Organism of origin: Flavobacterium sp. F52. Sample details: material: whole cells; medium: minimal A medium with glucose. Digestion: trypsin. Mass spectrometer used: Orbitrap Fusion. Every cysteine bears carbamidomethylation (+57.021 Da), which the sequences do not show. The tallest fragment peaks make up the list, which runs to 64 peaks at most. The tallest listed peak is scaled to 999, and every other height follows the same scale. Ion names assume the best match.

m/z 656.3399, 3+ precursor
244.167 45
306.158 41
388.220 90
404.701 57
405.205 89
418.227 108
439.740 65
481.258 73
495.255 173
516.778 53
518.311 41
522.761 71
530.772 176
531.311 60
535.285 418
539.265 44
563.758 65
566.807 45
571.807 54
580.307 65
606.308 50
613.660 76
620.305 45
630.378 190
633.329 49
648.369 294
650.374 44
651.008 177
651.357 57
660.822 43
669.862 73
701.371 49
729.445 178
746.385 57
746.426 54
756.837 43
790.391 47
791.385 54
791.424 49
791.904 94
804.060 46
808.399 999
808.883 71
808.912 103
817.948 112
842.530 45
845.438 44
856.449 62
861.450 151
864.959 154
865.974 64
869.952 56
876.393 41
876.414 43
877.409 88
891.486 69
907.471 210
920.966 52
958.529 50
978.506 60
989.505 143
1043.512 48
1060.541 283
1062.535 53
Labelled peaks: 244.167: y2 +PK | 388.220: y4 +GS | 535.285: y5 +F | 648.369: y6 +L | 808.399: y7 +C | 404.701: y7²⁺ | 907.471: y8 +V | 978.506: y9 +A | 869.952: y16²⁺ | 633.329: b6 | 746.426: b7 +I | 861.450: b8 +D | 989.505: b9 +Q | 495.255: b9²⁺ | 1060.541: b10 +A | 530.772: b10²⁺ | 580.307: b11²⁺ +V | 790.391: b14²⁺ +CLF | 791.385: y7-NH3 | 1043.512: b10-NH3
Likeliest peptide: DLGPHIIDQAVCLFGSPK [99%]
PTMs: only the fixed ones
Formula: C88H139N23O26S
Calculated monoisotopic mass: 1965.9982 Da
Explained intensity: 53%
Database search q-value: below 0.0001
Order not shown by the fragments: D1-L2, G3-I6, G15-S16, P17-K18